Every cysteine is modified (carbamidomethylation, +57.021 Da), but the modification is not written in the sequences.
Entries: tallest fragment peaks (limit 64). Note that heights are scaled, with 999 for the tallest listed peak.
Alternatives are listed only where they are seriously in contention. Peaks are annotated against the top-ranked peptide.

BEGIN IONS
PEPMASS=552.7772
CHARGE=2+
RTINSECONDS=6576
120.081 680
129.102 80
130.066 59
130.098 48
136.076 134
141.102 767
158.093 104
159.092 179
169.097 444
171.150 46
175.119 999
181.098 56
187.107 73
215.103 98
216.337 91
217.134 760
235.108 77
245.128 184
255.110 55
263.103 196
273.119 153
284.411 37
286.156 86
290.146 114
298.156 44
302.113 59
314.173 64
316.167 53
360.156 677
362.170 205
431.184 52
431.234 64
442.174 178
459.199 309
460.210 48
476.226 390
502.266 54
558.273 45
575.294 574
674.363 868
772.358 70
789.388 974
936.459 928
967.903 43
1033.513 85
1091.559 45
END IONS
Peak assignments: 120.081 -> immonium F | 141.102 -> a2 | 158.093 -> y1-NH3 | 159.092 -> immonium W | 169.097 -> b2 | 175.119 -> y1 | 187.107 -> internal DV-CO | 215.103 -> internal DV | 217.134 -> internal PF-CO | 235.108 -> internal FD-CO | 245.128 -> internal PF | 263.103 -> internal FD | 273.119 -> y2-NH3 | 286.156 -> internal VW | 290.146 -> y2 | 298.156 -> b3-H2O | 302.113 -> internal WD | 314.173 -> internal DVV | 316.167 -> b3 | 360.156 -> internal PFD | 362.170 -> internal FDV | 459.199 -> y3-NH3 | 476.226 -> y3 | 558.273 -> y4-NH3 | 575.294 -> y4 | 674.363 -> y5 | 772.358 -> y6-NH3 | 789.388 -> y6 | 936.459 -> y7 | 1033.513 -> y8
Peptide call: APFDVVWDR 0.99
Modifications: none
Mass error: -0.1 ppm
Bonds covered: 8 of 8
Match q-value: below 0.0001
From protein: Outer membrane protein assembly factor BamC (nlpB, B4EY77)
Protein positions: 247-255

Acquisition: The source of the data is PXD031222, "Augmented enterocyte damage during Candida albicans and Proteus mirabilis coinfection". Species listed for the study: Candida albicans and Proteus mirabilis HI4320. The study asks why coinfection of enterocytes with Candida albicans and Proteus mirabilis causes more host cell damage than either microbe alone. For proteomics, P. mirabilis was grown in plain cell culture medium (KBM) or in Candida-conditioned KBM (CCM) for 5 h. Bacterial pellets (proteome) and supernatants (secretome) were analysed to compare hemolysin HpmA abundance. Experimental condition: strain: HI4320; medium: KBM cell culture medium; treatment: none (unconditioned medium); time: 5 h. The protease here was trypsin. The instrument was Q Exactive HF.